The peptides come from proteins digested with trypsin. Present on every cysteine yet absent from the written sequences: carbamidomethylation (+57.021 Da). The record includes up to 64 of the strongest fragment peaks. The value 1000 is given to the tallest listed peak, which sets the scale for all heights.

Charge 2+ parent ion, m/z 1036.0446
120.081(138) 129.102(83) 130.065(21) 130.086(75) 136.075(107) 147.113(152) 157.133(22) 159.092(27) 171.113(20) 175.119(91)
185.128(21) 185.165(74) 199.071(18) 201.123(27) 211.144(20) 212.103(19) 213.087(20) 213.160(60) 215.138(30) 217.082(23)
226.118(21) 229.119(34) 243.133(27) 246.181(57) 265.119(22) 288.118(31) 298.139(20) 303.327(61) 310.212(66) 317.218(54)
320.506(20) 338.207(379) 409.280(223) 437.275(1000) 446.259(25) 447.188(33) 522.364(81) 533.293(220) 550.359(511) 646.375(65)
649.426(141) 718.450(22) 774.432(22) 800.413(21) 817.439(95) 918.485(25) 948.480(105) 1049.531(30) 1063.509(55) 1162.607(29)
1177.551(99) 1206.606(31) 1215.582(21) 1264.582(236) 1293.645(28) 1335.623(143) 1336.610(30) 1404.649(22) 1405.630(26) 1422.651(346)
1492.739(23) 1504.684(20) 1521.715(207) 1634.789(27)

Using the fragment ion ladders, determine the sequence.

A neutral mass of 2070.075 Da follows from the precursor at m/z 1036.0446 with charge 2+.

y ladder, read from the C-terminal end, beginning with water plus a proton (19.018):
y1 147.113: +128.095 = K
y2 246.181: +99.068 = V
y3 317.218: +71.037 = A
y4 446.259: +129.041 = E
y5 533.293: +87.034 = S
y6 646.375: +113.082 = L/I
y8 817.439: +171.064 = a gap that may be G + N (this step gives no order)
y9 948.480: +131.041 = M
y10 1063.509: +115.029 = D
y11 1177.551: +114.042 = N
y12 1264.582: +87.031 = S
y13 1335.623: +71.041 = A
y14 1422.651: +87.028 = S
y15 1521.715: +99.064 = V
y16 1634.789: +113.074 = L/I
The last y ion falls 436.29 short of MH+, which corresponds to a gap that this step does not resolve

Take a proton (1.007) as the start and read the b series from the N-terminus:
b? 338.207: +337.200 = a gap that this step does not resolve
b? 437.275: +99.068 = V
b? 550.359: +113.084 = L/I
b? 649.426: +99.067 = V

These steps get as far as [gap 337.200]VLVSASNDM[gap 171.064]LSEAVK, leaving the gaps open. Leu and Ile weigh the same, so both are written L.

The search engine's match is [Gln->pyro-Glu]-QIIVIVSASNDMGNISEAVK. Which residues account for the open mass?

[Gln->pyro-Glu]-QII accounts for the 337.200 gap (calc. 337.200).
GN accounts for the 171.064 gap (calc. 171.064).
The whole peptide comes to 2070.067 Da, against 2070.075 measured.

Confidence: 99%
Fragment matches: 129.102 y1-H2O, 130.086 y1-NH3, 147.113 y1, 171.113 internal AV, 185.165 internal IV-CO, 199.071 internal SE-H2O, 201.123 internal IS, 213.160 internal IV, 217.082 internal SE, 246.181 y2, 288.118 internal SEA, 310.212 a3, 317.218 y3, 338.207 b3, 409.280 a4, 437.275 b4, 446.259 y4, 522.364 a5, 533.293 y5, 550.359 b5, 646.375 y6, 649.426 b6, 718.450 b7-H2O, 800.413 y8-NH3, 817.439 y8, 948.480 y9, 1063.509 y10, 1177.551 y11, 1264.582 y12, 1293.645 b13-H2O, 1335.623 y13, 1404.649 y14-H2O, 1405.630 y14-NH3, 1422.651 y14, 1504.684 y15-NH3, 1521.715 y15, 1634.789 y16